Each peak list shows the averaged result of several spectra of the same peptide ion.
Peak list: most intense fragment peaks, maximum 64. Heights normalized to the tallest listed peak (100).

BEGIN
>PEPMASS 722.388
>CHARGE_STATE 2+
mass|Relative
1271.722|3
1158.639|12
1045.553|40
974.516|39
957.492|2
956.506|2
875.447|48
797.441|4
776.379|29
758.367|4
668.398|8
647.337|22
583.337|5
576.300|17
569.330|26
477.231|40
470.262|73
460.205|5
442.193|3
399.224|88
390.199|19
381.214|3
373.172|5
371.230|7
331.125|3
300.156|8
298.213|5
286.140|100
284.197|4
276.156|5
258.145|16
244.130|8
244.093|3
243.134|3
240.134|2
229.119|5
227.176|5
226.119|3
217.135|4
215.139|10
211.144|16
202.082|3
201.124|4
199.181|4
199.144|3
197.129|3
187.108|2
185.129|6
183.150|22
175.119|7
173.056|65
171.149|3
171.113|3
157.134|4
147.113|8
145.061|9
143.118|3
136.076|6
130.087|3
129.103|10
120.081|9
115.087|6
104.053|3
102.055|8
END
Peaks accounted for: y1 +K (147.11) | y2 +E (276.16) | y3 +N (390.20) | y4 +S (477.23) | y5 +V (576.30) | y6 +A (647.34) | y7 +E (776.38) | y8 +V (875.45) | y9 +V (974.52) | y10 +A (1045.55) | y11 +L (1158.64) | y12 +I (1271.72) | b1 +(carb)-E (173.06) | b2 +I (286.14) | b3 +L (399.22) | b4 +A (470.26) | b5 +V (569.33) | b6 +V (668.40) | b7 +E (797.44) | y1-H2O (129.10) | y1-NH3 (130.09) | y3-NH3 (373.17) | y4-NH3 (460.21) | y7-H2O (758.37) | y9-H2O (956.51) | y9-NH3 (957.49) | b3-H2O (381.21) | a1 (145.06) | a2 (258.15) | a3 (371.23) | internal AV-CO (143.12) | internal LA-CO (157.13) | internal AV (171.11) | internal VV-CO (171.15) | internal LA (185.13) | internal VS (187.11) | internal VV (199.14) | internal IL-CO (199.18) | internal VE-CO (201.12) | internal SN (202.08) | internal IL (227.18) | internal VE (229.12) | internal NE (244.09) | internal LAV (284.20) | internal ILA (298.21) | internal VEA (300.16) | internal SNE (331.13) | immonium E (102.06)
Possible sequences:
1) (carb)-EILAVVEAVSNEK (0.99)
PTMs: carbamylation on the N-terminus; Formula: C62H106N16O23

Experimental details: The biological material was derived from Escherichia coli. These are HCD spectra.